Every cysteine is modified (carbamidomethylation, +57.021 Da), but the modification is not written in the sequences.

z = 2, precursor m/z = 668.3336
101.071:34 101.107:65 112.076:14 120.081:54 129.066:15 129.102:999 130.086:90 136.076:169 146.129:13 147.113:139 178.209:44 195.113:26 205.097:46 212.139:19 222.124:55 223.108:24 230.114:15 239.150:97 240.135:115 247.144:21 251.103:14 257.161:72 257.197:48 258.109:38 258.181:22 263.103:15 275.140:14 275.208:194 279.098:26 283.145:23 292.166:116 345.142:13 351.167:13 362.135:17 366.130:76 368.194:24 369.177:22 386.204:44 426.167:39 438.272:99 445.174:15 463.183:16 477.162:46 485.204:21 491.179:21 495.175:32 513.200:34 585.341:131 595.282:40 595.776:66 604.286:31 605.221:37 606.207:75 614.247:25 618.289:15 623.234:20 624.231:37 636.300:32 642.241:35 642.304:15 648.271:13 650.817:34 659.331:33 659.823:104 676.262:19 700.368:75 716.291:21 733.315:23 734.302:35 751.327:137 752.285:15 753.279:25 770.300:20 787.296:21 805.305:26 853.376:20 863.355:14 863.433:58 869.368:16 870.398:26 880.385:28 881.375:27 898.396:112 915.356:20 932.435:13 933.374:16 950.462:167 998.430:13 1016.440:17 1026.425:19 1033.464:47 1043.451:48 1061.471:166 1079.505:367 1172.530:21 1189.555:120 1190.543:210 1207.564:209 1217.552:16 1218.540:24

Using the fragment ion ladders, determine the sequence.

A precursor at m/z 668.3336 with charge 2+ means a neutral mass of 1334.653 Da.

y ions, from the C-terminus, starting at water plus a proton (19.018):
y1 147.113: +128.095 = K
y2 275.208: +128.095 = K
y3 438.272: +163.064 = Y
y4 585.341: +147.069 = F
y5 700.368: +115.027 = possibly D
y6 863.433: +163.065 = Y
y7 950.462: +87.029 = S
y8 1079.505: +129.043 = E
y9 1207.564: +128.059 = Q
Delta (MH+ - last y): 128.10 = K

b ladder from the N-terminus, baseline proton = 1.007:
b2 257.161: +256.154 = possibly K + Q (order not shown)
b3 386.204: +129.043 = E
b5 636.300: +250.096 = possibly S + Y (order not shown)
b6 751.327: +115.027 = possibly D
b7 898.396: +147.069 = F
b9 1189.555: +291.159 = possibly K + Y (order not shown)
Taking water and the last b ion from MH+ leaves 128.09 = K

Result: KQESY[gap 115.027]FYKK, incomplete where a mass is shown.

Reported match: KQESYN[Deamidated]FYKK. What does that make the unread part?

- N[Deamidated]: calculated 115.027, observed 115.027
The whole peptide comes to 1334.651 Da, against 1334.653 measured.

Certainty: near certain
Matched peaks: y1 147.113 | y2 275.208 | y3 438.272 | y4 585.341 | y5 700.368 | y6 863.433 | y7 950.462 | y8 1079.505 | y9 1207.564 | y9^2+ 604.286 | b2 257.161 | b3 386.204 | b5 636.300 | b6 751.327 | b7 898.396 | b9 1189.555 | b9^2+ 595.282 | y1-H2O 129.102 | y1-NH3 130.086 | y2-H2O 257.197 | y2-NH3 258.181 | y9-NH3 1190.543 | y9-NH3^2+ 595.776 | b2-H2O 239.150 | b2-NH3 240.135 | b3-H2O 368.194 | b3-NH3 369.177 | b5-H2O 618.289 | b6-H2O 733.315 | b6-NH3 734.302 | b7-H2O 880.385 | b7-NH3 881.375 | b8-H2O 1043.451 | b9-NH3 1172.530 | a1 101.107 | a7 870.398 | parent-H2O^2+ 659.331 | parent-NH3^2+ 659.823 | internal SY-CO 223.108 | internal QE-CO 230.114 | internal SY 251.103 | internal QE 258.109 | internal N[Deamidated]F 263.103 | internal YN[Deamidated] 279.098 | internal YK 292.166 | internal QES 345.142 | internal SYN[Deamidated] 366.130 | internal YN[Deamidated]F 426.167 | internal ESYN[Deamidated] 495.175 | internal SYN[Deamidated]F 513.200 | imm(Q) 101.071 | imm(F) 120.081 | imm(Y) 136.076